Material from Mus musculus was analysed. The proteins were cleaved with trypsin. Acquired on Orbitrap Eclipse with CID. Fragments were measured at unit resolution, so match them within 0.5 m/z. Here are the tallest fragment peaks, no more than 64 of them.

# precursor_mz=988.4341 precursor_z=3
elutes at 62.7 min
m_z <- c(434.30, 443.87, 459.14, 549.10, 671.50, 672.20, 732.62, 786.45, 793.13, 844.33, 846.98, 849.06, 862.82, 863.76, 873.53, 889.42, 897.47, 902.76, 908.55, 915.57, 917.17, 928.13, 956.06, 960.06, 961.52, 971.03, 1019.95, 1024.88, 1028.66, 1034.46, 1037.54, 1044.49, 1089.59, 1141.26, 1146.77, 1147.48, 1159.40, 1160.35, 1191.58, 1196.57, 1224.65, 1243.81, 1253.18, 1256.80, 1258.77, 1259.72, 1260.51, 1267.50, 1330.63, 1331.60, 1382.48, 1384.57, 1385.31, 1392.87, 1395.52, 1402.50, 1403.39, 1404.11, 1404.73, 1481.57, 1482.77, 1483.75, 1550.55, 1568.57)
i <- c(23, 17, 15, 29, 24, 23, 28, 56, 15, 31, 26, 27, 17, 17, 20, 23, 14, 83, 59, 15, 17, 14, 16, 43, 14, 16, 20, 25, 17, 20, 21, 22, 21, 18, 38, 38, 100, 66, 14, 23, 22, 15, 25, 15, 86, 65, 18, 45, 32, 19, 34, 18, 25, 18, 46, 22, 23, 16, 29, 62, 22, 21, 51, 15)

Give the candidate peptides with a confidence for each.
* (tmtpro)-EDEDDEDDDVSHVDEEDVLGVQR 0.99

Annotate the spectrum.
459.14	y4
671.50	y6 +VL
786.45	y7 +D
915.57	y8 +E
1044.49	y9 +E
1159.40	y10 +D
1258.77	y11 +V
849.06	y15(2+)
1028.66	y18(2+) +EDD
434.30	b1 +(tmtpro)-E
549.10	b2 +D
908.55	b5 +EDD
1037.54	b6 +E
1267.50	b8 +DD
1382.48	b9 +D
1481.57	b10 +V
1568.57	b11 +S
902.76	b13(2+) +HV
1024.88	b15(2+) +DE
1089.59	b16(2+) +E
1146.77	b17(2+) +D
1196.57	b18(2+) +V
1253.18	b19(2+) +L
844.33	y22(3+) or b12-H2O(2+)
897.47	y8-H2O or y16-H2O(2+)
1395.52	y12 or b22(2+)
1160.35	y10 13C
1259.72	y11 13C

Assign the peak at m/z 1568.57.
m/z 1568.57, ion b11, the first 11 residues (EDEDDEDDDVS), charge 1+.

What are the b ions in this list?
b1, b2, b5, b6, b8, b9, b10, b11, b13, b15, b16, b17, b18 and b19.

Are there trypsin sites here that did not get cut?
None present.